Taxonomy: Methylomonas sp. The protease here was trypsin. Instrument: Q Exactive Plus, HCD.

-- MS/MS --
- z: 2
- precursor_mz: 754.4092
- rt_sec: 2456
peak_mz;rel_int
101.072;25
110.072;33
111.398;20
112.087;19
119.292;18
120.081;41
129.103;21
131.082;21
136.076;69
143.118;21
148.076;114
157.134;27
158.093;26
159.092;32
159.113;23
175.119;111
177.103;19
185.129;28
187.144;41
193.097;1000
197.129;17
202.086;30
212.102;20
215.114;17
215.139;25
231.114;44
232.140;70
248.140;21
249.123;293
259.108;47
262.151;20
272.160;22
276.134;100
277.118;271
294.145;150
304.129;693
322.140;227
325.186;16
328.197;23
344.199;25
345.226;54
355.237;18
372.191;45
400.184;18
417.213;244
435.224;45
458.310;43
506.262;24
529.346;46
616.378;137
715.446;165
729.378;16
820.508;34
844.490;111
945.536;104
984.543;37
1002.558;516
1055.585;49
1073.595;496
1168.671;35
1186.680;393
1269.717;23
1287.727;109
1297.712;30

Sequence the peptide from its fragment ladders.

Precursor neutral mass is 1506.804 Da (m/z 754.4092, charge state 2+).

y ladder as read from the C-terminus, with water plus a proton (19.018) as the base:
y1 175.119: +156.101 = R
y2 232.140: +57.021 = G
y3 345.226: +113.086 = L/I
y4 458.310: +113.084 = L/I
y5 529.346: +71.036 = A
y6 616.378: +87.032 = S
y7 715.446: +99.068 = V
y8 844.490: +129.044 = E
y9 945.536: +101.046 = T
y10 1002.558: +57.022 = G
y11 1073.595: +71.037 = A
y12 1186.680: +113.085 = L/I
y13 1287.727: +101.047 = T
Taking the last y ion from MH+ leaves 220.08 = Y with the terminal +57.02

The b ladder begins at 1.007 (a proton) and is read from the N-terminus:
b(n) 322.140: +321.133 = an unassigned stretch
b(n) 435.224: +113.084 = L/I
b(n) 506.262: +71.038 = A

The peptide assignment is [Carbamidomethyl]-YTLAGTEVSALLGR, for which the calculated mass is 1506.804 Da. The mass differences alone cannot distinguish L from I.

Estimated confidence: 0.85
Peak assignments:
a1	193.097
b2-H2O	304.129
y10	1002.558
y11	1073.595
y12	1186.680
b3-H2O	417.213
b2	322.140
y7	715.446
a2	294.145
y6	616.378
y1	175.119
y8	844.490
y13	1287.727
y9	945.536
y2	232.140
Imm-Y	136.076
y3	345.226
y11-H2O	1055.585
y5	529.346
b3	435.224
y4	458.310
internal TL-CO	187.144
y10-H2O	984.543
y12-H2O	1168.671
internal LA	185.129
internal LA-CO	157.134
y1-NH3	158.093
internal TL	215.139
b4	506.262
y13-H2O	1269.717
y3-NH3	328.197
internal SAL	272.160
Imm-R-NH3	112.087
internal ALLG	355.237
y2-NH3	215.114
internal TL-H2O	197.129